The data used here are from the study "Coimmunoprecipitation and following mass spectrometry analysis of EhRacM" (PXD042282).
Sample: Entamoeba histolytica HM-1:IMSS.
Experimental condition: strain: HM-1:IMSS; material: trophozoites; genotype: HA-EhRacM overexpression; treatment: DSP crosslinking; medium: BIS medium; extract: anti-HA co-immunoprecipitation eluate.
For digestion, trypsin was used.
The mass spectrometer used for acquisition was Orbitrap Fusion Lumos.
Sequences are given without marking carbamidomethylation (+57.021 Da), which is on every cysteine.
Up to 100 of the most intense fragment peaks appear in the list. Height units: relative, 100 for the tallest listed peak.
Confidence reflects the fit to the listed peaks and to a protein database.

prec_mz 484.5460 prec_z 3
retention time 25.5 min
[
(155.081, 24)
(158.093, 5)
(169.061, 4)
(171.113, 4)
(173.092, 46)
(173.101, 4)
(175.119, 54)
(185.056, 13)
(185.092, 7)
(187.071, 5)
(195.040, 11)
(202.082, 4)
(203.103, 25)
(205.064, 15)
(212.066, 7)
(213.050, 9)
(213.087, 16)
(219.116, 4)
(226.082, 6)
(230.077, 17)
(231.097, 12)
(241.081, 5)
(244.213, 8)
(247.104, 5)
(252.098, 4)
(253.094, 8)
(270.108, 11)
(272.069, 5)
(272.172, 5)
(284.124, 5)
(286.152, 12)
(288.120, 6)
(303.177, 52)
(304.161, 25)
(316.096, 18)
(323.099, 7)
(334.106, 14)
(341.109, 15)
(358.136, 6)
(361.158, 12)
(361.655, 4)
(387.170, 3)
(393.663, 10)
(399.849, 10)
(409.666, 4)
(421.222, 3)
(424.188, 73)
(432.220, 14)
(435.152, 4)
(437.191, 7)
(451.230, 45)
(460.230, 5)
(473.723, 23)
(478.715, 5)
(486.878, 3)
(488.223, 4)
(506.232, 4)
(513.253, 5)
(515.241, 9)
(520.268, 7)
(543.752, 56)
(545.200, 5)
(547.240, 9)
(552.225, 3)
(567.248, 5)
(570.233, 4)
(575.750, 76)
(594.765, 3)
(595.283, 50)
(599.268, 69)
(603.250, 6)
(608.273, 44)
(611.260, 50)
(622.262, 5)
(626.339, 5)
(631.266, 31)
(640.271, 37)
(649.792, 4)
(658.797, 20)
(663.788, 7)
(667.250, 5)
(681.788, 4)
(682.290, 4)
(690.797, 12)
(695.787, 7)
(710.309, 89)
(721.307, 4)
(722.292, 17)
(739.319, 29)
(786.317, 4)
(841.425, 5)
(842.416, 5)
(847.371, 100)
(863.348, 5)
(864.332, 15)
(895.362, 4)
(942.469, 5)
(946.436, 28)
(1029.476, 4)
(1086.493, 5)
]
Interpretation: ATEGM[Oxidation]VHDYEQR
Match confidence: confident, 99%
Modified residues: oxidation on M5 | Monoisotopic mass: 1450.6147 Da | Intensity explained: 64% | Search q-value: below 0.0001 | Species: Entamoeba histolytica | Precursor neutral mass: 1450.616 Da
Ions assigned: 175.119 y1+, 303.177 y2+, 432.220 y3+, 595.283 y4+, 710.309 y5+, 847.371 y6+, 424.188 y6++, 946.436 y7+, 473.723 y7++, 547.240 y8++, 575.750 y9++, 640.271 y10++, 690.797 y11++, 173.092 b2+, 158.093 y1-NH3+, 286.152 y2-NH3+, 1029.476 y8-CH4SO+, 515.241 y8-CH4SO++, 1086.493 y9-CH4SO+, 543.752 y9-CH4SO++, 608.273 y10-CH4SO++, 631.266 y10-H2O++, 658.797 y11-CH4SO++, 681.788 y11-H2O++, 155.081 b2-H2O+, 284.124 b3-H2O+, 169.061 EG-H2O internal, 187.071 EG internal, 203.103 TE-CO internal, 205.064 GM[Oxidation] internal, 213.087 TE-H2O internal, 231.097 TE internal, 253.094 HD internal, 270.108 TEG-H2O internal, 288.120 TEG internal, 316.096 EGM[Oxidation]-H2O internal, 334.106 EGM[Oxidation] internal, 435.152 TEGM[Oxidation] internal, 545.200 HDYE internal, 682.290 y11-H2O++ isotope
Apparently also in the isolation window: DNQCFER (2+, m/z 484.70): 230.077 b2+, 304.161 y2+, 358.136 b3+, 451.230 y3+, 611.260 y4+, 739.319 y5+